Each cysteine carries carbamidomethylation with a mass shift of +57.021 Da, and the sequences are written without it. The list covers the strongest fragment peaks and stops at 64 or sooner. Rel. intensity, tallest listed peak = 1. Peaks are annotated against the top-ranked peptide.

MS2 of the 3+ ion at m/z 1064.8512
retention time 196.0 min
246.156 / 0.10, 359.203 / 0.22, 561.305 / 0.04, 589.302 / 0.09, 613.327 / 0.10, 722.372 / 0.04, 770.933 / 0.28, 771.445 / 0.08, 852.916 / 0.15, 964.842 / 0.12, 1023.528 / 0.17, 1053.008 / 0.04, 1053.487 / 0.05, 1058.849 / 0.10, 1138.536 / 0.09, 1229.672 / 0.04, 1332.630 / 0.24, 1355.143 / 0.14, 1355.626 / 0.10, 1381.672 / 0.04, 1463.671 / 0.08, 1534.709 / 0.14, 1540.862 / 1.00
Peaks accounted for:
359.203 → y(3)+
722.372 → y(6)+
1023.528 → y(9)+
1138.536 → y(10)+
1332.630 → y(12)+
1463.671 → y(13)+
1534.709 → y(14)+
852.916 → y(16)++
1355.143 → y(25)++
613.327 → b(7)+
1058.849 → parent-H2O+++
Best hit: AGGVAKEFNTIAVDDGIAMGHDGMLYSLPSR
Probability: 0.90
Modifications: none
Monoisotopic mass: 3191.5380 Da
Precursor error: -1.9 ppm
Bond coverage: 10 of 30
Source protein: Dihydroxy-acid dehydratase (ilvD, Q88CQ2)

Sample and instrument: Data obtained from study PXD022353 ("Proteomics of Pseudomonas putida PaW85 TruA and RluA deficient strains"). The sample under study is from Pseudomonas putida KT2440. Sample conditions: strain: PaW85 (KT2440 isogenic); material: whole cells; genotype: truA deletion; medium: M9 glucose + casamino acids; time: mid-log phase. Enzyme used for proteolysis: trypsin. Instrument | LTQ Orbitrap XL.